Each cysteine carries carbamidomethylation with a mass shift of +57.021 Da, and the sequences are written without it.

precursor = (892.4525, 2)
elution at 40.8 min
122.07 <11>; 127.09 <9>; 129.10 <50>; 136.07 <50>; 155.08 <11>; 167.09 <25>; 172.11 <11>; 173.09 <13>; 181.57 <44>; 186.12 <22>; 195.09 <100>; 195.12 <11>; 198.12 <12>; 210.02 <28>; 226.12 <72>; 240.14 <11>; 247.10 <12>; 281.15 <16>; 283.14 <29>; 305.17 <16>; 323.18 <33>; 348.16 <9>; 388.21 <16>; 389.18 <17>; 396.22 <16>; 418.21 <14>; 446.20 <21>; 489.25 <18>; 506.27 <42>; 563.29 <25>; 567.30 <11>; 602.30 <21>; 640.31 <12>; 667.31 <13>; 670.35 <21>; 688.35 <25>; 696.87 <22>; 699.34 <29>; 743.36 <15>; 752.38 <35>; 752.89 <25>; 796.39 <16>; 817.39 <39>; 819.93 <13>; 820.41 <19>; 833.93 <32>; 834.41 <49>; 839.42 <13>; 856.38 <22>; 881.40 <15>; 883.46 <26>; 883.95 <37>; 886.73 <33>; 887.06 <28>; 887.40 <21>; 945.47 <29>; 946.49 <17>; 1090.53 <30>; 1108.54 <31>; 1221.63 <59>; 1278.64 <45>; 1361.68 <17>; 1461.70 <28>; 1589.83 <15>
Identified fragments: 127.09 -> int(GP-CO), 136.07 -> imm(Y), 155.08 -> int(GP), 167.09 -> a2, 186.12 -> int(GK), 195.09 -> b2, 198.12 -> int(PQ-CO), 226.12 -> int(PQ), 281.15 -> y2, 283.14 -> int(GPQ), 305.17 -> b3-H2O, 323.18 -> b3, 389.18 -> int(PQY), 396.22 -> int(LGPQ), 446.20 -> int(GPQY), 506.27 -> y4, 563.29 -> y5, 688.35 -> b6, 752.38 -> b13(2+), 817.39 -> b7, 833.93 -> b14(2+), 839.42 -> y7, 883.46 -> precursor-H2O(2+), 883.95 -> precursor-NH3(2+), 945.47 -> b8, 1090.53 -> b9-H2O, 1108.54 -> b9, 1221.63 -> b10, 1278.64 -> b11, 1461.70 -> y12, 1589.83 -> y13
Match: HGKTTYEKYLGPQYV
Estimated confidence: high, 99%
Modified residues: none | Chemical formula: C83H122N20O24 | Mass error: -2.0 ppm | Share of listed intensity explained: 59% | Cleavages seen: 10 of 14 | Protein: Lactotransferrin (LTF, P02788) | Location: 673-687 | Residues the ladder does not order: H1-G2, T4-Y6, P12-Q13

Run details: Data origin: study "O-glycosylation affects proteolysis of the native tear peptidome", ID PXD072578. Sample: Homo sapiens. Experimental condition: material: tear fluid; extract: endogenous peptides (10 kDa filtrate). Prep note: protease digestion skipped. Data were collected with HCD fragmentation on Orbitrap Eclipse.